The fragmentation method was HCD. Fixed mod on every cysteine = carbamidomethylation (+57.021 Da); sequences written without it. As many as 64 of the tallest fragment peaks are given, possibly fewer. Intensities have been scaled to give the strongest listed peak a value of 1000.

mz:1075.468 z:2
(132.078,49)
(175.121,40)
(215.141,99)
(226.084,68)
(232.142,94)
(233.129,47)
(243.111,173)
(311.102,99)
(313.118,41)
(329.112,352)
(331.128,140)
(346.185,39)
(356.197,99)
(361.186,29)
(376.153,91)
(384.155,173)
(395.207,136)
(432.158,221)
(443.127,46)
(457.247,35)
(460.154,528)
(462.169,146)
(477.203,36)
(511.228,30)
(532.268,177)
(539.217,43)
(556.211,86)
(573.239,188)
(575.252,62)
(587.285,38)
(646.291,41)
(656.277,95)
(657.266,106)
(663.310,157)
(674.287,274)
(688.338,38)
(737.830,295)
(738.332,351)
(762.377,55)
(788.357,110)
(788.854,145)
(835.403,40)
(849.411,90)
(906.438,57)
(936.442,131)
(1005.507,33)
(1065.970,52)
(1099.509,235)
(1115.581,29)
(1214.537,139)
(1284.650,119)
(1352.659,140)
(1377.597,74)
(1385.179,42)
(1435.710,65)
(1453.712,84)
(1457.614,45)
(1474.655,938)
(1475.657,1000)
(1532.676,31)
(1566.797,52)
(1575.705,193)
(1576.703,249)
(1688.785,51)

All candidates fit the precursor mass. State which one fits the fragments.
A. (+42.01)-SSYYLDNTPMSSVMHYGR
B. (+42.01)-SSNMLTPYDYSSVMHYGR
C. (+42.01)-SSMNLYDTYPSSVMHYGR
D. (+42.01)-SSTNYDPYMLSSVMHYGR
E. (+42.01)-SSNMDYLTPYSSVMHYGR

The answer is B.

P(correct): 0.90
Ion assignments: 1475.657 y12 13C, 1474.655 y12, 738.332 y12++ 13C, 737.830 y12++, 1576.703 y13 13C, 1099.509 y9, 1575.705 y13, 532.268 y4, 663.310 y5, 462.169 b4, 788.854 y13++ 13C, 331.128 b3, 1214.537 y10, 395.207 y3, 936.442 y8, 788.357 y13++, 232.142 y2, 376.153 internal PYD, 849.411 y7, 1377.597 y11, 575.252 b5, 762.377 y6, 1688.785 y14, 539.217 internal PYDY, 313.118 b3-H2O, 175.121 y1, 346.185 internal MLT, 477.203 internal TPYD